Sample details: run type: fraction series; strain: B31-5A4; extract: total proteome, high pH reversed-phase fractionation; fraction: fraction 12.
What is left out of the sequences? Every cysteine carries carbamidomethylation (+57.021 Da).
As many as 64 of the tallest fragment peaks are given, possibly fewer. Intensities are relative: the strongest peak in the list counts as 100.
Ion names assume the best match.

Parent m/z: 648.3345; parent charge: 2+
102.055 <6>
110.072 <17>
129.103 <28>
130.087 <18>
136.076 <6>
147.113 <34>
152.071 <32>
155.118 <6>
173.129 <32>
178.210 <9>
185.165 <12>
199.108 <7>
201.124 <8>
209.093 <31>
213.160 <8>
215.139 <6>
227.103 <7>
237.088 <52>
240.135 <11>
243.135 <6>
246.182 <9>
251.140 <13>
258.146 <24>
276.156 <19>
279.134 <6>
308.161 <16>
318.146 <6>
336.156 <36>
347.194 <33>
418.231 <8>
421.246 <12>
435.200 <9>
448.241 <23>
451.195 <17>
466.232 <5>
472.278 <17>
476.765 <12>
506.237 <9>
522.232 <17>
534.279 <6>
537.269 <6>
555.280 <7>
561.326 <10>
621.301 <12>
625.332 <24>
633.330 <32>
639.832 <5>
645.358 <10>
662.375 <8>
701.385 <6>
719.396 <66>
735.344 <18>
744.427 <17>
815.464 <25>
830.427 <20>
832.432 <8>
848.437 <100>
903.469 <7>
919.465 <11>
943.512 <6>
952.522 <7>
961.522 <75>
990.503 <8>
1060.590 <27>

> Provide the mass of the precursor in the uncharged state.
It comes to 1294.654 Da, via (m/z − 1.00728) × 2.

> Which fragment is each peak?
147.113 y1
347.194 y3
129.103 y1-H2O
258.146 y2-H2O
448.241 y4
276.156 y2
130.087 y1-NH3
102.055 immonium E
136.076 immonium Y
701.385 b6

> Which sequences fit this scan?
DYVIIPM(ox)TAEK [near certain, 99%]

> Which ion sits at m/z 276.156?
The peak at m/z 276.156 is assigned to y2, which represents the last 2 residues (EK), charge 1+.

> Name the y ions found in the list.
y1, y2, y3 and y4.